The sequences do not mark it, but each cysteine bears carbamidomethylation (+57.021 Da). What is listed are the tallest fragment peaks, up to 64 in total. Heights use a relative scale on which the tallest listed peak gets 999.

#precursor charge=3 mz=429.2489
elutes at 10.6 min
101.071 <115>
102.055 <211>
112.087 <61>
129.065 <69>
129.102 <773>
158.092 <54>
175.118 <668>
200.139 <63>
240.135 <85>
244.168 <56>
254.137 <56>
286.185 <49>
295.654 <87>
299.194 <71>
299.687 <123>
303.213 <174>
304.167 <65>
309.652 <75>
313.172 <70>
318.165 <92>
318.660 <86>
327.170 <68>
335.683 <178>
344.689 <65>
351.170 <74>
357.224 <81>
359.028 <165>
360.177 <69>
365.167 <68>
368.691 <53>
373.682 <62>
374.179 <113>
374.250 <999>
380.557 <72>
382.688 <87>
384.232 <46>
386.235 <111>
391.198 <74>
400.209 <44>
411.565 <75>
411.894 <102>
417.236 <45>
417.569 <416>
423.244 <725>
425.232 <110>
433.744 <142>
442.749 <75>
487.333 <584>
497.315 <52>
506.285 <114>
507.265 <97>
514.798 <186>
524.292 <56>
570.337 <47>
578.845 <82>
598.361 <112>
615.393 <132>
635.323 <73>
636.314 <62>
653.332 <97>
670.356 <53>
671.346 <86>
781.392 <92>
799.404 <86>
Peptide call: EKRQEQIAKR (prob. 0.99)
PTMs: none; Formula: C53H96N20O17; Monoisotopic mass: 1284.7262 Da; Cleavages seen: 7 of 9; Residues the ladder does not order: R3-E5
Peak identities: y1+ (175.118), y2+ (303.213), y3+ (374.250), y4+ (487.333), y4++ (244.168), y5+ (615.393), y8++ (514.798), y9++ (578.845), y9+++ (386.235), b5+ (671.346), b6+ (799.404), b6++ (400.209), y1-NH3+ (158.092), y2-NH3+ (286.185), y3-NH3+ (357.224), y5-NH3+ (598.361), y5-NH3++ (299.687), y8-NH3++ (506.285), y9-NH3++ (570.337), b2-H2O+ (240.135), b4-H2O+ (524.292), b5-H2O+ (653.332), b5-H2O++ (327.170), b6-H2O+ (781.392), b6-H2O++ (391.198), a1+ (102.055), precursor-H2O+++ (423.244), AK internal (200.139), Q immonium (101.071), R-NH3 immonium (112.087)

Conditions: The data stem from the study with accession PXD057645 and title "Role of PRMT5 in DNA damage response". The sample is from Homo sapiens. enzyme=trypsin. The instrument was Orbitrap Exploris 240, and the fragmentation method was HCD.